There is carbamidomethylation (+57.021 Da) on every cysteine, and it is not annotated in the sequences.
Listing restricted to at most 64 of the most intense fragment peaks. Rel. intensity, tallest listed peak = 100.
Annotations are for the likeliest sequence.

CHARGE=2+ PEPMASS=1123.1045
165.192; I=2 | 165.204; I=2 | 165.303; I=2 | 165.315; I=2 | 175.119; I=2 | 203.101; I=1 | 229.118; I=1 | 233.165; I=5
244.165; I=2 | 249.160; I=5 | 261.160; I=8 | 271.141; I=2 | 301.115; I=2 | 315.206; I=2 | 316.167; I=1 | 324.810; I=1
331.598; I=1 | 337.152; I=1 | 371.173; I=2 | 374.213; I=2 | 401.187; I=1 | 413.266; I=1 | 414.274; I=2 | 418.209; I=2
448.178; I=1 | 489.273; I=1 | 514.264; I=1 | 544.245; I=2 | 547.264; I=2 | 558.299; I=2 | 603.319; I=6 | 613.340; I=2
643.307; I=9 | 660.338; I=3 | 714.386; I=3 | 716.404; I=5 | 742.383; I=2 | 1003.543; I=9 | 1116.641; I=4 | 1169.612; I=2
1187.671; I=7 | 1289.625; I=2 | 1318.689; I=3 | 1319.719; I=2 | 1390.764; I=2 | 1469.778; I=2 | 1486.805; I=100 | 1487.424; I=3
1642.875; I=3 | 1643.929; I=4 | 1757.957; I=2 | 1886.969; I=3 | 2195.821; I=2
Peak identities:
y1: 175.119
y3: 374.213
y6: 716.404
y9: 1003.543
y10: 1116.641
y11: 1187.671
y12: 1318.689
y14: 1486.805
b2: 261.160
b4: 489.273
b5: 603.319
b6: 660.338
b16: 1642.875
y14-17: 1469.778
b6-17: 643.307
b7-17: 742.383
a2: 233.165
int(VE): 229.118
int(NGV): 271.141
int(ENG): 301.115
int(MAI): 316.167
int(PAMA): 371.173
Match: FLVENGVPAMAISSLLTQAQR 99%
Modifications: none | Molecular formula: C99H165N27O30S | Monoisotopic mass: 2244.1936 Da | Precursor error: +0.4 ppm | Share of listed intensity explained: 75% | Cleavages seen: 13 of 20 | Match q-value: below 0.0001 | From protein: ATP-dependent RNA helicase (B9G79_02180, A0A1Z3N4Q4) | Residues: 281-301 | Neutral mass: 2244.194 Da | Order not fixed by the main ion series: F1-L2, V3-E4, P8-A9, S13-L15, T17-Q18, A19-Q20

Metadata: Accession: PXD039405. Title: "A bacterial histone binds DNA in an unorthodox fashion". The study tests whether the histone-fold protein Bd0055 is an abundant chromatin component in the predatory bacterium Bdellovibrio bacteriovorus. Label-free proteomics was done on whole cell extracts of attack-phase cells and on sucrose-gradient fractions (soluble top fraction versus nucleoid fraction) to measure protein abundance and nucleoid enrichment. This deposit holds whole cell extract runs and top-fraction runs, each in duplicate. Conditions of this sample: organism: Bdellovibrio bacteriovorus; material: cells; extract: whole cell extract; method: Q Exactive, HCD, 120 min gradient. Digestion enzyme: trypsin. Ions fragmented via HCD.